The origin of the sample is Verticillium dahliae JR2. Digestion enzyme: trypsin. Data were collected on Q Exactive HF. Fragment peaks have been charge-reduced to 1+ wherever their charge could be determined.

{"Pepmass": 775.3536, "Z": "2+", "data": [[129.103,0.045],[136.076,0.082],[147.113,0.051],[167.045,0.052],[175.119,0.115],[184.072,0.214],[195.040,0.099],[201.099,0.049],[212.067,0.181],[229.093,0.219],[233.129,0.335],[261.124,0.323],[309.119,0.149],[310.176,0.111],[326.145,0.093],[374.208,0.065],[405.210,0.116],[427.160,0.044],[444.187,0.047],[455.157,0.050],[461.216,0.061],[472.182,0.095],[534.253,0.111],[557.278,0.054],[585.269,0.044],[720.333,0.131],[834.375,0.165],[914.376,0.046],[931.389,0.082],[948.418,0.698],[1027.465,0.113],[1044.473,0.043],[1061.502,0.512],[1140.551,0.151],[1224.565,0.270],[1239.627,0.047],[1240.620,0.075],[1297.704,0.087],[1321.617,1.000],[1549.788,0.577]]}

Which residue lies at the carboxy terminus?
Arginine (R)

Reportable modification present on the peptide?
Nope.

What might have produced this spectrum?
NNPYINNWETER
Probability correct: 99%

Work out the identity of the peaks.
{"Y immonium": 136.08, "y1": 175.12, "a2": 201.10, "b2-NH3": 212.07, "b2": 229.09, "int(PY-CO)": 233.13, "int(PY)": 261.12, "b3-NH3": 309.12, "b3": 326.15, "int(PYI)": 374.21, "y3": 405.21, "b4-NH3": 472.18, "y4": 534.25, "b5-NH3": 585.27, "y5": 720.33, "y6": 834.38, "y7-NH3": 931.39, "y7": 948.42, "y8-NH3": 1044.47, "y8": 1061.50, "y9": 1224.57, "y10": 1321.62}

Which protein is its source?
Uncharacterized protein (BJF96_g3404, A0A2J8FMB7), residues 267 to 278.

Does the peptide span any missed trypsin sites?
The peptide contains none.

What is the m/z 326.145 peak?
The peak at m/z 326.145 comes from b3, that is, the first 3 residues (NNP), charge 1+.

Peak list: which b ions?
b2 and b3.